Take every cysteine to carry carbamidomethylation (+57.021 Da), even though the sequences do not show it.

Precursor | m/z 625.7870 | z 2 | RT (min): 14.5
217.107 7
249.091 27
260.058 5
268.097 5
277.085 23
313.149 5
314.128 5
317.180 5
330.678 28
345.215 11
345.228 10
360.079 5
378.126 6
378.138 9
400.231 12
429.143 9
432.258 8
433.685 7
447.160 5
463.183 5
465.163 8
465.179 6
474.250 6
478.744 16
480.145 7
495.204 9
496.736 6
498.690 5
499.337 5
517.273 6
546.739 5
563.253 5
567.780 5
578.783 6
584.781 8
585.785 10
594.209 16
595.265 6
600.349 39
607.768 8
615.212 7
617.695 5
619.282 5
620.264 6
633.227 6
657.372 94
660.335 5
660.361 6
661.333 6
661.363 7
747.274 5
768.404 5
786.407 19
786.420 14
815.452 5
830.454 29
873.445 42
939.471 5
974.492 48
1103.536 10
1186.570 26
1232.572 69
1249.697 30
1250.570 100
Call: M[+15.9949]ETSEGPASGLR
Estimated confidence: confident, 99%
Calculated monoisotopic mass: 1249.5609 Da | Bonds covered: 8 of 11 | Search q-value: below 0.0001 | Protein: HTH cro/C1-type domain-containing protein (BruAb1_0291, Q57F90) | Location: 40-51 | Taxon: Brucella abortus | Stretches of unproven order: P7-A8, G10-R12
Interpreted peaks:
345.228,y_3 +GLR
432.258,y_4 +S
600.349,y_6 +PA
657.372,y_7 +G
786.407,y_8 +E
873.445,y_9 +S
974.492,y_10 +T
1103.536,y_11 +E
277.085,b_2 +M[+15.9949]E
378.138,b_3 +T
465.163,b_4 +S
594.209,b_5 +E
768.404,y_8-H2O
478.744,y_10-H2O^2
447.160,b_4-H2O
633.227,b_6-H2O
249.091,a_2
1250.570,p
313.149,internal-GPAS

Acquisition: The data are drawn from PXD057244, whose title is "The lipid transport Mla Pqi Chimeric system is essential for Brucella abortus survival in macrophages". The sample was taken from Brucella abortus. Sample details: material: cell lysate; extract: Strep-tag affinity pull-down of MpcA (MagStrep XT beads). Proteolysis: trypsin. Data were collected on timsTOF Pro.